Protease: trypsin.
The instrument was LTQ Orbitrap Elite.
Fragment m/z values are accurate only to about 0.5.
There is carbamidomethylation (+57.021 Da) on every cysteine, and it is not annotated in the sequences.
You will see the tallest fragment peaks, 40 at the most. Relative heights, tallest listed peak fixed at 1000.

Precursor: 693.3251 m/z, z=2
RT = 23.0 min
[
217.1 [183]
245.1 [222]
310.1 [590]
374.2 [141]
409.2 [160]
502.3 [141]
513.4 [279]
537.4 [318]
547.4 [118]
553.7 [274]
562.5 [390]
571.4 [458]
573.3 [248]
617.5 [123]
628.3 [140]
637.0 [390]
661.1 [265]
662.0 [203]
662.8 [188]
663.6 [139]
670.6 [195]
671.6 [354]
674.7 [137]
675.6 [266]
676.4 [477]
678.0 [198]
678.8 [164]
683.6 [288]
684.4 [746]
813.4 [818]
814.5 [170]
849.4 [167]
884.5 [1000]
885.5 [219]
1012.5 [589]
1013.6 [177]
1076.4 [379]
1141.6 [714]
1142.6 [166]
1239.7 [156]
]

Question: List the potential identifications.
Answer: LMEQAEM[Oxidation]NIYK
Est. probability: 99%

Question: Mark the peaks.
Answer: a2 (217.1); b2 (245.1); y2 (310.1); b3 (374.2); b4 (502.3); y4 (537.4); y9^2+ (571.4); b5 (573.3); y10^2+ (637.0); y6 (813.4); y6 isotope (814.5); b7 (849.4); y7 (884.5); y7 isotope (885.5); y8 (1012.5); y8 isotope (1013.6); b9 (1076.4); y9 (1141.6); y9 isotope (1142.6); b10 (1239.7)

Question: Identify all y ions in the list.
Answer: y2, y4, y6, y7, y8, y9 and y10.

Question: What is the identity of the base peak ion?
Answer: The ion at m/z 884.5 is y7, corresponding to the last 7 residues (AEMNIYK), charge 1+.